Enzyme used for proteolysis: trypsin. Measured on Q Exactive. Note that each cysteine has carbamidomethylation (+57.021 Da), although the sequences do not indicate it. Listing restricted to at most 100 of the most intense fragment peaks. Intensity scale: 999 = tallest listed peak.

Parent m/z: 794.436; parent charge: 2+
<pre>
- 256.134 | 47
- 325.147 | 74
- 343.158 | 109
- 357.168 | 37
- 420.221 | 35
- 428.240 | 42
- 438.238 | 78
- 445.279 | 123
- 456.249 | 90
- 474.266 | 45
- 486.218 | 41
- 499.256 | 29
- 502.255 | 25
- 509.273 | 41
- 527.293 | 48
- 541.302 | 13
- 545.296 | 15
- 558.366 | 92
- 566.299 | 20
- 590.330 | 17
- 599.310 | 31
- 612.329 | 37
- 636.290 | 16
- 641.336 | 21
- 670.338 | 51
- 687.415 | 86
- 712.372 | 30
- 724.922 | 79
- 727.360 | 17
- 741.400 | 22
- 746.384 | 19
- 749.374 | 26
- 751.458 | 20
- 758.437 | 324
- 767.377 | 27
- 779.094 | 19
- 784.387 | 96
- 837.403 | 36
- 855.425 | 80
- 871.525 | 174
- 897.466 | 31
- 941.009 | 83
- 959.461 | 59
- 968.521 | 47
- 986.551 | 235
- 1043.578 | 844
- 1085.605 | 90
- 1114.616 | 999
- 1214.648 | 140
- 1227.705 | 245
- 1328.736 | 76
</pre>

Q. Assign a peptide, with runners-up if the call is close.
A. ATSTLAGDLAEINAIK
Confidence: firm

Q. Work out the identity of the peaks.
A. 343.16 -> b4-H2O; 445.28 -> y4; 456.25 -> b5-H2O; 545.30 -> b6; 558.37 -> y5; 687.42 -> y6; 741.40 -> y7-NH3; 758.44 -> y7; 871.53 -> y8; 986.55 -> y9; 1043.58 -> y10; 1114.62 -> y11; 1227.71 -> y12; 1328.74 -> y13

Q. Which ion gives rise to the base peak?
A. What appears at m/z 1114.616 is y11, namely the last 11 residues (AGDLAEINAIK), charge 1+.

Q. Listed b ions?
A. b6.

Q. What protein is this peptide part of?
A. 3-oxoacyl-[acyl-carrier-protein] synthase I, chloroplastic (KAS1, P52410), residues 365 to 380 (shared; other genes: 1).

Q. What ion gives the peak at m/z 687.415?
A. Peak m/z 687.415 -> y6: the last 6 residues (EINAIK), charge 1+.